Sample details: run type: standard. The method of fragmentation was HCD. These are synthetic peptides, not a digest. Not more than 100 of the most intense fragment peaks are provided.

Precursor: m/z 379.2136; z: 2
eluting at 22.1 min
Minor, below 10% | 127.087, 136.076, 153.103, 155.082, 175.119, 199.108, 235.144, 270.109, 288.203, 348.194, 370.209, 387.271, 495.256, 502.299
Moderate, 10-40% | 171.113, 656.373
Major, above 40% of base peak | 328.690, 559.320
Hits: {"TPGDVLR": 0.99}
Mods: none
Mass error: -0.5 ppm
Share of listed intensity explained: 95%
Bond coverage: 6 of 6
Fragment assignments: 127.087 (internal PG-CO), 155.082 (internal PG), 171.113 (a2), 175.119 (y1), 199.108 (b2), 270.109 (internal PGD), 288.203 (y2), 328.690 (y6^2), 370.209 (parent-H2O^2), 387.271 (y3), 502.299 (y4), 559.320 (y5), 656.373 (y6)